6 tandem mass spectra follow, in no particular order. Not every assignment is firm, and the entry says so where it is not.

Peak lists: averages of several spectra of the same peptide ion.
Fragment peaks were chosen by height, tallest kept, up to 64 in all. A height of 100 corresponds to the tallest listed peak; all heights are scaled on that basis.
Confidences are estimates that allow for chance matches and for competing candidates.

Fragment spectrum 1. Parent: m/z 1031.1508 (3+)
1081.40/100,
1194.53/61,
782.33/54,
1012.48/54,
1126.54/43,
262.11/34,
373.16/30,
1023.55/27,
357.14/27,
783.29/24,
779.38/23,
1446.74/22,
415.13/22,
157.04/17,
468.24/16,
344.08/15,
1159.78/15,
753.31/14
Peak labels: 262.11 y(2) +DK | 782.33 y(6) | 1081.40 y(9) +AEV | 1194.53 y(10) +L | 357.14 b(3) +KID | 415.13 b(8)++ | 1012.48 b(10) +AI | 1126.54 b(11) +N | 373.16 y(3)-H2O | 753.31 b(7)-H2O | 783.29 y(6) 13C
Hits: {"KIDDAVEGAINWLDN[Deamidated]NQLAEVDEFEDK": "40%", "KIDDAVEGAINWLDNN[Deamidated]QLAEVDEFEDK": "30%", "KIDDAVEGAINWLDNNQ[Deamidated]LAEVDEFEDK": "15%", "another sequence or form": "15%"}
The peaks do not settle the modification site.

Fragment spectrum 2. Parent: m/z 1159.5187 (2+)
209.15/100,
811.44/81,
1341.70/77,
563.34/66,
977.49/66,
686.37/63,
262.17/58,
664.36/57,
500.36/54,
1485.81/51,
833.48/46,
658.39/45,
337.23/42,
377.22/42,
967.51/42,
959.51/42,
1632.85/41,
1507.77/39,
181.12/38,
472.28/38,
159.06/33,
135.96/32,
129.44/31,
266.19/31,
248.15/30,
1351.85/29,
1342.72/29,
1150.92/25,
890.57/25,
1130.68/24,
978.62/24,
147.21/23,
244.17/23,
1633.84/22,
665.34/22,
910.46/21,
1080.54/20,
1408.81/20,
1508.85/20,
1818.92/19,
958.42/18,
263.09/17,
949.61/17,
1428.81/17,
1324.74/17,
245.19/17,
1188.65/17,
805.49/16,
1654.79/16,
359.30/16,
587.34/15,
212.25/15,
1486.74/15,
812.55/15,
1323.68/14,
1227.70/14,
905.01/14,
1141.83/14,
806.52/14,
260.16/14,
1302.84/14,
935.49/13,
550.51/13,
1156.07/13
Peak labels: 147.21 y(1) +K | 262.17 y(2) +D | 377.22 y(3) +D | 563.34 y(4) +W | 664.36 y(5) +T | 811.44 y(6) +F | 910.46 y(7) +V | 967.51 y(8) +G | 1130.68 y(9) +Y | 1341.70 y(11) +PN | 1428.81 y(12) +S | 1485.81 y(13) +G | 1632.85 y(14) +F | 1818.92 y(15) +W | 209.15 b(2) +HA | 266.19 b(3) +G | 337.23 b(4) +A | 500.36 b(5) +Y | 686.37 b(6) +W | 833.48 b(7) +F | 890.57 b(8) +G | 977.49 b(9) +S | 1188.65 b(11) +PN | 1408.81 b(13) +YG | 1507.77 b(14) +V | 1654.79 b(15) +F | 244.17 y(2)-H2O | 359.30 y(3)-H2O | 1227.70 y(10)-NH3 | 1324.74 y(11)-NH3 | 248.15 b(3)-H2O | 959.51 b(9)-H2O | 181.12 a(2) | 472.28 a(5) | 658.39 a(6) | 805.49 a(7) | 949.61 a(9) or y(8)-H2O | 1323.68 y(11)-H2O or a(12) | 1150.92 prec-H2O++ | 135.96 immonium Y | 159.06 immonium W | 665.34 y(5) 13C | 812.55 y(6) 13C | 978.62 b(9) 13C | 1342.72 y(11) 13C | 1486.74 y(13) 13C | 1508.85 b(14) 13C | 1633.84 y(14) 13C
Hits: {"HAGAYWFGSPNYGVFTWDDK": "99%"}

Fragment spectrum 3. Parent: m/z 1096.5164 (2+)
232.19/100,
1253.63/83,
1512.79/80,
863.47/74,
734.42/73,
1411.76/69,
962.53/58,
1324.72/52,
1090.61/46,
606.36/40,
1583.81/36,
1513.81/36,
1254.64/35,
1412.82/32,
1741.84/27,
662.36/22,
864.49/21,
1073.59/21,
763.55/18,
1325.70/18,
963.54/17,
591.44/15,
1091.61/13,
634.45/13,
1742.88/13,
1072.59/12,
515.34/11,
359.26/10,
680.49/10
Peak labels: 232.19 y(2) +GR | 606.36 y(6) | 734.42 y(8) +GA | 863.47 y(9) +E | 962.53 y(10) +V | 1090.61 y(11) +Q | 1253.63 y(12) +Y | 1324.72 y(13) +A | 1411.76 y(14) +S | 1512.79 y(15) +T | 1583.81 y(16) +A | 1741.84 y(18) +GT | 680.49 b(7) | 1072.59 y(11)-H2O | 1073.59 y(11)-NH3 | 591.44 b(6)-H2O | 662.36 b(7)-H2O | 763.55 b(8)-H2O | 864.49 y(9) 13C | 963.54 y(10) 13C | 1091.61 y(11) 13C | 1254.64 y(12) 13C | 1325.70 y(13) 13C | 1412.82 y(14) 13C | 1513.81 y(15) 13C | 1742.88 y(18) 13C
Hits: {"GFVFGTATSAYQVEGAASTN[Deamidated]GR": "99%"}

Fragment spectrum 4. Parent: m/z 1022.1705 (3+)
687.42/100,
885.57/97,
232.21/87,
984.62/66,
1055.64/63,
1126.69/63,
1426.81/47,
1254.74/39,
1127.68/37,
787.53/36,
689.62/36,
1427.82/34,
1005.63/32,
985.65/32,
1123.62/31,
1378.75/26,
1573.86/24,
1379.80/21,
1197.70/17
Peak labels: 232.21 y(2) +GR | 687.42 y(7) | 885.57 y(9) +VV | 984.62 y(10) +V | 1055.64 y(11) +A | 1126.69 y(12) +A | 1197.70 y(13) +A | 1254.74 y(14) +G | 1426.81 y(16) +GD | 1573.86 y(17) +F | 787.53 y(17)++ | 1378.75 b(14) | 1005.63 b(21)++ | 985.65 y(10) 13C | 1127.68 y(12) 13C | 1379.80 b(14) 13C | 1427.82 y(16) 13C
Hits: {"GPSESHLDSLVGQALFGDGAAAVVVGADPDGR": "90%"}

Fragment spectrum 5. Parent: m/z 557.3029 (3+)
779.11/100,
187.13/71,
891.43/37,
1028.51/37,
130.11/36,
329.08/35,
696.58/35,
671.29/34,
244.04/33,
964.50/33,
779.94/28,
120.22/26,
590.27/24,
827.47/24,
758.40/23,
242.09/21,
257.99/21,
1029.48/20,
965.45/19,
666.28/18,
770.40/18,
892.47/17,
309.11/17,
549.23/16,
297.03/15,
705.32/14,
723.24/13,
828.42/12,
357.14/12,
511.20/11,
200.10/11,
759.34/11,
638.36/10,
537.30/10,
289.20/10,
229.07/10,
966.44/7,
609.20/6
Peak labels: 244.04 y(4)++ | 891.43 y(8) | 1028.51 y(9) +H | 779.11 y(14)++ | 549.23 b(10)++ | 242.09 y(2)-H2O | 187.13 a(2) | 257.99 a(3) | 892.47 y(8) 13C | 1029.48 y(9) 13C
Hits: {"ITAEQVHGLM[Oxidation]SQVIK": "90%"}

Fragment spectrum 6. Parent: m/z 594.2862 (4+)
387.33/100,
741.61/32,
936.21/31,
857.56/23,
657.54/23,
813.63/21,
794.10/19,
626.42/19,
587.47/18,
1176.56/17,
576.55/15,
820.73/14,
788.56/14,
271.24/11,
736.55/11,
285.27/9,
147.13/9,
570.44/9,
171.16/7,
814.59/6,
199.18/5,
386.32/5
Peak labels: 387.33 y(3) +VLR | 587.47 y(5) +TV | 788.56 y(8) +GSG | 1176.56 b(11) | 794.10 b(15)++ | 271.24 y(2)-NH3 | 570.44 y(5)-NH3 | 626.42 y(6)-H2O | 820.73 y(16)-H2O++ | 741.61 b(14)-H2O++ | 813.63 b(16)-H2O++ | 936.21 b(19)-H2O++ | 285.27 a(3) | 657.54 y(13)++ or b(12)++ | 857.56 y(9)-H2O or b(17)-NH3++
Hits: {"GRVESSTDDNDHSVSGSGTVVLR": "60%", "another sequence or form": "40%"}

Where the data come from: This sample is of Zea mays origin. The data were collected using HCD fragmentation. MS2 resolution: low (0.5 m/z tolerance).